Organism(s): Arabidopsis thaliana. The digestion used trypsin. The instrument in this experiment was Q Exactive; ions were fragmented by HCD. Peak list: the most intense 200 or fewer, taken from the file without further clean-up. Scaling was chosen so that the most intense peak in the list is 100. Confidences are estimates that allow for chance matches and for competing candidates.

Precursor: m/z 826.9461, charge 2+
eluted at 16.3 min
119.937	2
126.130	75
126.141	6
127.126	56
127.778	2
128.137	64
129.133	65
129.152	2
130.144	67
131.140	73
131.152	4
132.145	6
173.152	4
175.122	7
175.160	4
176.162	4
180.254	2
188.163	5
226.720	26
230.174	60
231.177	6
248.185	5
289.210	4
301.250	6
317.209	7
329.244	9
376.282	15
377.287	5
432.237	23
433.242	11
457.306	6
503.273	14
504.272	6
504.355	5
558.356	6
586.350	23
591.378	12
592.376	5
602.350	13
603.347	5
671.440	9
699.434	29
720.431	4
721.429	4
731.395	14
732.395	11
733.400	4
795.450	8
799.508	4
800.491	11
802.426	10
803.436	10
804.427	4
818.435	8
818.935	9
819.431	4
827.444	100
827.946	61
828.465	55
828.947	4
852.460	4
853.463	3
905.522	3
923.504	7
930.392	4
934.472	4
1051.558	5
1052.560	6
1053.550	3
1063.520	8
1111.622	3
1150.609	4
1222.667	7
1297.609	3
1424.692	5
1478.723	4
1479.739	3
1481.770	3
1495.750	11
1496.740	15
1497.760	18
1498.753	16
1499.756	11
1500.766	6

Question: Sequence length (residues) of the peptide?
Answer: Number of residues: 11.

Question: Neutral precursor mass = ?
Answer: Computed: 1651.878 Da. Method: (m/z − 1.00728) × 2.

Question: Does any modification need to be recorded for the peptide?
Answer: Yes. Reportable: a TMT 6/10/11-plex tag on the N-terminus and a TMT 6/10/11-plex tag on K11.

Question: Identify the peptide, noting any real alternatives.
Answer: (+229.16)-SDAVEAMESQK(+229.16), confident, 99%

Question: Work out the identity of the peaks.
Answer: 126.130: tag reporter, 127.126: tag reporter, 128.137: tag reporter, 129.133: tag reporter, 130.144: tag reporter, 131.140: tag reporter, 131.152: tag reporter, 132.145: tag reporter iso1, 230.174: cleaved tag, 231.177: cleaved tag iso1, 289.210: a(1), 317.209: b(1), 376.282: y(1), 377.287: y(1) iso1, 432.237: b(2), 433.242: b(2) iso1, 503.273: b(3), 504.272: b(3) iso1, 504.355: y(2), 591.378: y(3), 592.376: y(3) iso1, 602.350: b(4), 603.347: b(4) iso1, 720.431: y(4), 731.395: b(5), 732.395: b(5) iso1, 733.400: b(5) iso2, 802.426: b(6), 818.435: p-NH3^2+, 818.935: p-NH3^2+ iso1, 819.431: p-NH3^2+ iso2, 1051.558: y(7), 1052.560: y(7) iso1, 1053.550: y(7) iso2, 1150.609: y(8)

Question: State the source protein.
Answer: Probable ATP synthase 24 kDa subunit, mitochondrial (At2g21870, Q9SJ12), residues 208 to 218 (not unique: other genes encoding it, 3).

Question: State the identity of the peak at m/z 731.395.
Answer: The peak at m/z 731.395 is the ion b(5), which here means the first 5 residues (SDAVE), charge 1+.

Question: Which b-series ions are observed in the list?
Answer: b1, b2, b3, b4, b5 and b6.